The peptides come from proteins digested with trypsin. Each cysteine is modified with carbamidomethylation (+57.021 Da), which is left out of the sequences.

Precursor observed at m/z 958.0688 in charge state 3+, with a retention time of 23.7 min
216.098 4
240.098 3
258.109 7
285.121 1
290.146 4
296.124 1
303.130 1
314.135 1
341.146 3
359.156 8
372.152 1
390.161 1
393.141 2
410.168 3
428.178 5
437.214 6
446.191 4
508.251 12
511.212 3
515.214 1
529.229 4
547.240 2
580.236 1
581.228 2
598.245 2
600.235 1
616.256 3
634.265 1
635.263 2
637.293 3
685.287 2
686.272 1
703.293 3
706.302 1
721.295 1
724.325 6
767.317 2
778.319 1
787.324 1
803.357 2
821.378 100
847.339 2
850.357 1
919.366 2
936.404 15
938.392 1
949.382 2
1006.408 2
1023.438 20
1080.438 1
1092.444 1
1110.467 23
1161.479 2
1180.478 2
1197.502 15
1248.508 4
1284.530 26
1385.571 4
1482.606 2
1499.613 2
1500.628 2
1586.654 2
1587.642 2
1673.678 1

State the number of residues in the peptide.
29 residues in total.

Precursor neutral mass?
(m/z − 1.00728) × 3 = 2871.185 Da.

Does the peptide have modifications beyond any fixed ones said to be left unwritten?
No, nothing to report.

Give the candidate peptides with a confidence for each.
STSTSTSSGSTNTSSNTSSSSDPSEAFDR - almost certain, 99%

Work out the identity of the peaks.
[(216.098, "int TN"), (258.109, "b3-H2O"), (285.121, "int STN-H2O"), (290.146, "y2"), (296.124, "int PSE-H2O"), (303.130, "int STN"), (314.135, "int PSE"), (359.156, "b4-H2O"), (390.161, "int NTSS"), (437.214, "y3"), (446.191, "b5-H2O"), (508.251, "y4"), (547.240, "b6-H2O"), (634.265, "b7-H2O"), (637.293, "y5"), (721.295, "b8-H2O"), (724.325, "y6"), (778.319, "b9-H2O"), (821.378, "y7"), (936.404, "y8"), (1006.408, "y9-NH3"), (1023.438, "y9"), (1080.438, "b12-H2O"), (1110.467, "y10"), (1180.478, "y11-NH3"), (1197.502, "y11"), (1248.508, "y25^2"), (1284.530, "y12"), (1385.571, "y13"), (1482.606, "y14-NH3"), (1499.613, "y14"), (1500.628, "y14 isotope"), (1586.654, "y15"), (1673.678, "y16")]